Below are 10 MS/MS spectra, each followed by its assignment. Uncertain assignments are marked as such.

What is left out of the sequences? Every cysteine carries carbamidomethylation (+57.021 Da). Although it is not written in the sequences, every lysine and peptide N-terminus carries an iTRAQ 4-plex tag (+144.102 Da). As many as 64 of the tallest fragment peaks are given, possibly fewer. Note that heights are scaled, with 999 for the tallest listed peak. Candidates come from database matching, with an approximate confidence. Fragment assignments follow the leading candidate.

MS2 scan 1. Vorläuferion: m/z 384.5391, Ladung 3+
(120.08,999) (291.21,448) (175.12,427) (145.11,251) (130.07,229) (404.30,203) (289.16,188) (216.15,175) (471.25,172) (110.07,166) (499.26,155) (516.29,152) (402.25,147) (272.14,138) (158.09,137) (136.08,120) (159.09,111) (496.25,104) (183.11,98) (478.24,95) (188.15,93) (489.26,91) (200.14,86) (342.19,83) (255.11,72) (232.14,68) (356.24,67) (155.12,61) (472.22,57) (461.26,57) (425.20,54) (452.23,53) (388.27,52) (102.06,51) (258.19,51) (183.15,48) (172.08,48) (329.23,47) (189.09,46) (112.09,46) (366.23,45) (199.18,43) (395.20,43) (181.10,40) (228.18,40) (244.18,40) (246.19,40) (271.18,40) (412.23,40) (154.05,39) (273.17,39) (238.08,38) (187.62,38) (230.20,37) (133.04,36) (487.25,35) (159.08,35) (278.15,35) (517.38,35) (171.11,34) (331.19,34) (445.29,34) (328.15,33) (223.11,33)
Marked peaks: 120.08: Imm-F | 175.12: y(1) | 145.11: cleaved tag | 289.16: y(2) | 216.15: b(1) | 471.25: b(3)-H2O | 499.26: y(4)-NH3 | 516.29: y(4) | 402.25: y(3) | 272.14: y(2)-NH3 | 158.09: y(1)-NH3 | 159.09: Imm-W | 188.15: a(1) | 489.26: b(3) | 461.26: a(3) | 112.09: Imm-R-NH3
Proposed peptide: AWSFNINR, probability 0.85
Formula: C50[13C]3H78N15[15N]O13
Matched intensity: 50%

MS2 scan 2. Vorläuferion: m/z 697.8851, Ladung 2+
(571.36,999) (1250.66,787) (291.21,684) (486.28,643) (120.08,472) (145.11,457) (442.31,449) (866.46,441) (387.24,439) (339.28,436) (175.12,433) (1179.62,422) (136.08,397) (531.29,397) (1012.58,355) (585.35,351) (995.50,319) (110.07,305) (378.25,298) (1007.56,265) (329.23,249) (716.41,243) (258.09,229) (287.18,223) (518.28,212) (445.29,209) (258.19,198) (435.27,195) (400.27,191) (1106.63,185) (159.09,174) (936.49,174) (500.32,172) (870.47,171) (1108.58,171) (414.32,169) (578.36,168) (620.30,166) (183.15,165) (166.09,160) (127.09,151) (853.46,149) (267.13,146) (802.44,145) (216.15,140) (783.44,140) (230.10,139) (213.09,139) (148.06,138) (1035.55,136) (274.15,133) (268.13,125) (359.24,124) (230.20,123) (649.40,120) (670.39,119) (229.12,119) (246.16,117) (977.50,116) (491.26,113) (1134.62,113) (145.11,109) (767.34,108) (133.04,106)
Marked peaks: 291.21: y(1) | 145.11: cleaved tag | 866.46: y(5) | 1179.62: y(8) | 995.50: y(6) | 287.18: b(2) | 400.27: b(3) | 159.09: Imm-W | 1108.58: y(7) | 216.15: b(1) | 977.50: y(6)-H2O
Proposed peptide: AALELEM(+15.99)WK, probability 0.50

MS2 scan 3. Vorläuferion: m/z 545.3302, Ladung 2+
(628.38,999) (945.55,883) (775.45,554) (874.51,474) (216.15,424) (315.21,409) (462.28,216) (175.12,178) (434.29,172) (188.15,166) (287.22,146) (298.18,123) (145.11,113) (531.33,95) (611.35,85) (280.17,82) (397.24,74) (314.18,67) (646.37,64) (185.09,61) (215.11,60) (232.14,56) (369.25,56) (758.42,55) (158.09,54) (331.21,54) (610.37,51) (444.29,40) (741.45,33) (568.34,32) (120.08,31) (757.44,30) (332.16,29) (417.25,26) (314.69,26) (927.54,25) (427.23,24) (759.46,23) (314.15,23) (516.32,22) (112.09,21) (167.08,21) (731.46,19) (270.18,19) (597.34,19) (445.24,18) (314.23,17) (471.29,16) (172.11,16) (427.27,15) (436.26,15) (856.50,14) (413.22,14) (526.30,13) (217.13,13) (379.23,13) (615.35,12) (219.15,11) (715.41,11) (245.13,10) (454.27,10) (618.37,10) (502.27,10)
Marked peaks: no ion series assigned
Proposed peptide: no peptide assigned

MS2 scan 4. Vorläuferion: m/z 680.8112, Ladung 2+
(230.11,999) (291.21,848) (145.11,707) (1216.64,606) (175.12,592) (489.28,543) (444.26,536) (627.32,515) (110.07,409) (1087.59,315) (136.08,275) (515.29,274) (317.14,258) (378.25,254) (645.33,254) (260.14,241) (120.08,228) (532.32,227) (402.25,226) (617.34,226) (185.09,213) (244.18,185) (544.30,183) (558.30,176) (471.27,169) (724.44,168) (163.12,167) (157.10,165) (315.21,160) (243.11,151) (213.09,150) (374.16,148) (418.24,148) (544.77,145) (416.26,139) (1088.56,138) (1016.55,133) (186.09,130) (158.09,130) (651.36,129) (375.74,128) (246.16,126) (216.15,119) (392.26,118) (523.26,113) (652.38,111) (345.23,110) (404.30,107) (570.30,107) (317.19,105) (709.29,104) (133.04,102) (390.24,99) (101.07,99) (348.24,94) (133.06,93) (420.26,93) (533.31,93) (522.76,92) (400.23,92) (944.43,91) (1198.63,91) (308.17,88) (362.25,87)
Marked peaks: no ion series assigned
Proposed peptide: unassigned

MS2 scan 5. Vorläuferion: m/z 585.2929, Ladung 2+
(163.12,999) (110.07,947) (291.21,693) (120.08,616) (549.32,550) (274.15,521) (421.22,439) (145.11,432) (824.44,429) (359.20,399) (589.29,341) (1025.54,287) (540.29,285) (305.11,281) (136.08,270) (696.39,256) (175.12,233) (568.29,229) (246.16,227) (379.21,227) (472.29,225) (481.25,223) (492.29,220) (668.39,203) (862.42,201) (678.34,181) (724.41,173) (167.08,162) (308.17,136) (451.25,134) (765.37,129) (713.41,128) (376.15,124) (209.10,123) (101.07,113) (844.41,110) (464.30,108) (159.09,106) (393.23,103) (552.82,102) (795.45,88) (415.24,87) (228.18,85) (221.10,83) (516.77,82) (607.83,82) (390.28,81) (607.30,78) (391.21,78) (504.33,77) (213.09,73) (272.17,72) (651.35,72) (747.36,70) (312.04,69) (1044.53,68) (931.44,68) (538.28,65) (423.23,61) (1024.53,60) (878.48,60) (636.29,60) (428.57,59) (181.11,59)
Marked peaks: no ion series assigned
Proposed peptide: no reliable match

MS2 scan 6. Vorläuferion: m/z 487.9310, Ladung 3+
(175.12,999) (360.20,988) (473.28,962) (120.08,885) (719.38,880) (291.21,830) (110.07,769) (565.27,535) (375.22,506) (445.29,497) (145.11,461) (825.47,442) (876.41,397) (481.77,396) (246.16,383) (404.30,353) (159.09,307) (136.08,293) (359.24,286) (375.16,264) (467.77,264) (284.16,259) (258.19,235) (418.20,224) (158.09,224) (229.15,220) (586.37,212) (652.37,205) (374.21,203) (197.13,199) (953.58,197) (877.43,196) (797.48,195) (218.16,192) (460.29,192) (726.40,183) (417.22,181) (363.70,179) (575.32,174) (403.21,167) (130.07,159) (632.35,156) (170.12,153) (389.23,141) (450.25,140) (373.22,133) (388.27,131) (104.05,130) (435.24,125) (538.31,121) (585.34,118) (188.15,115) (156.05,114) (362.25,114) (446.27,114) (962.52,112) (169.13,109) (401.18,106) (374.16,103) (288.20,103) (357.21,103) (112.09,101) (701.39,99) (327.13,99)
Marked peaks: no ion series assigned
Proposed peptide: no confident match

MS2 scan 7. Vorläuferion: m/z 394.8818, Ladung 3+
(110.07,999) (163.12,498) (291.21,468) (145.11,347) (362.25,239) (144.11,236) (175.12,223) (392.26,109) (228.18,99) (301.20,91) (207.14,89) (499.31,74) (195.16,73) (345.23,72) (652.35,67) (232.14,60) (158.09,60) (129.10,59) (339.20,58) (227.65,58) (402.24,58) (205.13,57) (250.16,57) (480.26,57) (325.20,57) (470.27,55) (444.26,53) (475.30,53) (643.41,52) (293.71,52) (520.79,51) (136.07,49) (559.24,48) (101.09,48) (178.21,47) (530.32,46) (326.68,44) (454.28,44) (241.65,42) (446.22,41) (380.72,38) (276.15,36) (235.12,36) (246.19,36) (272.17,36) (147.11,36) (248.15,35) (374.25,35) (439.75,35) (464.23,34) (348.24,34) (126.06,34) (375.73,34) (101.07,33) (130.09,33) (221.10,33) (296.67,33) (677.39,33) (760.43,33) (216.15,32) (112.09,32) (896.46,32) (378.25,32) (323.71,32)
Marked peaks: no ion series assigned
Proposed peptide: no peptide assigned

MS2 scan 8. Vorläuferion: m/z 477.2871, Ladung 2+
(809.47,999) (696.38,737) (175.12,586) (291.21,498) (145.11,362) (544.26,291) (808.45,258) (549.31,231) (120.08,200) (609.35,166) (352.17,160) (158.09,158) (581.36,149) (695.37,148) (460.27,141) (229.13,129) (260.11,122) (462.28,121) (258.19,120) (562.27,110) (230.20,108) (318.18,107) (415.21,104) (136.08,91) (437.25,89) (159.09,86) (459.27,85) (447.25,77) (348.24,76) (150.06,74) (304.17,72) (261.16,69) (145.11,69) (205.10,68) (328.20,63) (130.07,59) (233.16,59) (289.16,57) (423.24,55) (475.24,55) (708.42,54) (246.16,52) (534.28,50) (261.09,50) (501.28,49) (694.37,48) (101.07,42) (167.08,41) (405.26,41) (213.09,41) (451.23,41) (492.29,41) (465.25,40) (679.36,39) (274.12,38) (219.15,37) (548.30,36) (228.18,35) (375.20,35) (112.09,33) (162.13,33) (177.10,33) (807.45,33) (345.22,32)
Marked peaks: 696.38: y(6) | 175.12: y(1) | 145.11: cleaved tag | 549.31: y(5) | 120.08: Imm-F | 609.35: b(4) | 352.17: FGF internal | 158.09: y(1)-NH3 | 581.36: a(4) | 229.13: y(2)-NH3 | 462.28: b(3) | 258.19: b(1) | 230.20: a(1) | 318.18: FVA internal | 304.17: GFV internal | 328.20: y(3)-NH3 | 708.42: b(5) | 246.16: y(2) | 405.26: b(2) | 451.23: FGFV internal | 492.29: y(4) | 679.36: y(6)-NH3 | 375.20: GFVA internal | 112.09: Imm-R-NH3 | 345.22: y(3)
Proposed peptide: LFGFVAR, probability 0.90
Formula: C44[13C]3H72N11[15N]O9
Matched intensity: 47%

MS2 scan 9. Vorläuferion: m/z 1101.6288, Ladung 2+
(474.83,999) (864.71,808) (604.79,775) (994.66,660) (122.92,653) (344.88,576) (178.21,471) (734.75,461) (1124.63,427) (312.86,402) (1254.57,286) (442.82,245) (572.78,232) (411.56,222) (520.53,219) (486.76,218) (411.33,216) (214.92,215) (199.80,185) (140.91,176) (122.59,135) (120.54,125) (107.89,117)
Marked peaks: no ion series assigned
Proposed peptide: no peptide assigned

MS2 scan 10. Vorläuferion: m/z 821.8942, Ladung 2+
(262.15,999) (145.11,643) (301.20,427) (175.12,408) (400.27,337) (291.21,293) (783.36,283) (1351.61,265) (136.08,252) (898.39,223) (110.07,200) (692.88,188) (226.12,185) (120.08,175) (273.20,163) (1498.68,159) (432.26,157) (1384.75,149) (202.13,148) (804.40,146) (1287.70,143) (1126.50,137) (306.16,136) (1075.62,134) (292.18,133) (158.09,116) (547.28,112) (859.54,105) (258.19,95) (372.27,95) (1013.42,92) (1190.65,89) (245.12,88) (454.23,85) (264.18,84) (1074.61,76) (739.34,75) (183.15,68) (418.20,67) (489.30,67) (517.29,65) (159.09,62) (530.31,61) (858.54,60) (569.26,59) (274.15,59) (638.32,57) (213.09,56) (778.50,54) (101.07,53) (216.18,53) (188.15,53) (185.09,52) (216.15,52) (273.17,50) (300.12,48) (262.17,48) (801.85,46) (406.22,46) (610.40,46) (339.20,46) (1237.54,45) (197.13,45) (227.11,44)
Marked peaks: no ion series assigned
Proposed peptide: no peptide assigned

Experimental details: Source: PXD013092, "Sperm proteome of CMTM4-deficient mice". Species: Mus musculus. Sample conditions: material: sperm; itraq mix: Cmtm4 knockout and wild type. The digestion used trypsin. Acquired on Q Exactive.